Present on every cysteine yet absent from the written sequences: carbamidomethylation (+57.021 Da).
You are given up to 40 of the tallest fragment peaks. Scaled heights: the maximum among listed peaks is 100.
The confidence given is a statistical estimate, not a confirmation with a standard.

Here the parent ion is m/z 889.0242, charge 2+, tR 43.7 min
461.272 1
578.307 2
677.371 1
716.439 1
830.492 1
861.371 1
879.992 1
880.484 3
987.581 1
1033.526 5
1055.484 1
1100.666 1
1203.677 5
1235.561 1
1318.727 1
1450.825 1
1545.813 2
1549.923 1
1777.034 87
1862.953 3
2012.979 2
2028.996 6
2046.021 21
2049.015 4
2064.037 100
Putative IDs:
#1 NLVGGHVISALVGVTVNK | 0.90
Error: +4.5 ppm
From protein: HPP family protein (SAMN05444388_102496, A0A1M6WVE2)
Fragment annotation: 461.272 is y4+, 578.307 is b6+, 677.371 is b7+, 716.439 is y7+, 987.581 is y10+, 1100.666 is y11+, 1450.825 is y15+, 1549.923 is y16+, 1777.034 is precursor+

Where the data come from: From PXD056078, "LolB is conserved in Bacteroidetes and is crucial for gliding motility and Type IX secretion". Species sampled: Flavobacterium johnsoniae. The peptides come from proteins digested with trypsin. The spectra were recorded on timsTOF Pro.